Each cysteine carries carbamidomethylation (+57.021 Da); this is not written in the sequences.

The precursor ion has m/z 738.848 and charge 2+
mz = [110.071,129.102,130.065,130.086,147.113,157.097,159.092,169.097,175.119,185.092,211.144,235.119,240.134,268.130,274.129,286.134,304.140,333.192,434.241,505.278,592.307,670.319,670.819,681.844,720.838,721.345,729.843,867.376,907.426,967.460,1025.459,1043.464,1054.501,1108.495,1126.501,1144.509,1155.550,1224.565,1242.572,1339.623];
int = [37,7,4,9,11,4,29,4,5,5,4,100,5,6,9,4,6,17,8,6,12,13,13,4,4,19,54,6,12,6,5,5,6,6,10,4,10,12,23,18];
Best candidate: HPSTFWQ(+0.98)SATWK
Estimated probability: 99%
Modified residues: deamidation on Q7
Chemical formula: C70H93N17O19
Theoretical neutral mass: 1475.6834 Da
Matched intensity: 88%
Order not shown by the fragments: none
Fragment assignments:
* 110.071 = imm(H)
* 129.102 = y(1)-H2O
* 130.086 = y(1)-NH3
* 147.113 = y(1)
* 157.097 = int(PS-CO)
* 159.092 = imm(W)
* 185.092 = int(PS)
* 235.119 = b(2)
* 304.140 = b(3)-H2O
* 333.192 = y(2)
* 434.241 = y(3)
* 505.278 = y(4)
* 592.307 = y(5)
* 670.319 = y(11)++
* 670.819 = y(11)++ 13C
* 721.345 = y(6)
* 729.843 = parent-H2O++
* 867.376 = b(7)-H2O
* 907.426 = y(7)
* 1025.459 = b(9)-H2O
* 1043.464 = b(9)
* 1054.501 = y(8)
* 1126.501 = b(10)-H2O
* 1144.509 = b(10)
* 1155.550 = y(9)
* 1224.565 = y(10)-H2O
* 1242.572 = y(10)
* 1339.623 = y(11)

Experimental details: The sample was taken from Homo sapiens. The digestion used trypsin. The peptide ions were fragmented by HCD.